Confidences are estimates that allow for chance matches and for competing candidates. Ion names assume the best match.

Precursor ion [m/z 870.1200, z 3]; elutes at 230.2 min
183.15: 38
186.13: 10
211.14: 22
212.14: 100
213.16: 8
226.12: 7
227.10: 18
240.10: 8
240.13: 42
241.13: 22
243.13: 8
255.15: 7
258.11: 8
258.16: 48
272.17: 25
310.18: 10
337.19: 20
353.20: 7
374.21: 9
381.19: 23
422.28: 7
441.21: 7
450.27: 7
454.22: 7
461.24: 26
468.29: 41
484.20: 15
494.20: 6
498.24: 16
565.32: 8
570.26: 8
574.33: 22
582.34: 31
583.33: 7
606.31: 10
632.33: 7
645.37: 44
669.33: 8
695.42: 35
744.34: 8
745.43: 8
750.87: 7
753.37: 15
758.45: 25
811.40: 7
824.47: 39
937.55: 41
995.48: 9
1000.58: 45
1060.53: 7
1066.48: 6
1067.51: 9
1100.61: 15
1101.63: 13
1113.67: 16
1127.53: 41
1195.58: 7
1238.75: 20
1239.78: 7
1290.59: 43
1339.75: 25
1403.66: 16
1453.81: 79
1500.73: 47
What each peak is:
- 468.29: y4
- 937.55: y8
- 824.47: y7
- 695.42: y6
- 582.34: y5
- 272.17: y2
- 1100.61: y9
- 565.32: b5
- 255.15: y2-NH3
What it could be:
1) ALPPWPQFNQAEQYLEINPVPR with an M+1 precursor	0.85
PTMs: none
Molecular formula: C122H179N31O33
Intensity explained: 18%
Cleavages seen: 8 of 21
Measured neutral mass: 2607.338 Da (M+1 peak)

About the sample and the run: The sample is from Homo sapiens. Recorded for this sample: material: colon mucosa biopsy (sigmoid); clinical group: healthy control; method: nanoLC C18, Q Exactive Plus, positive DDA, label-free. Enzyme: trypsin. For these spectra the fragmentation method was HCD.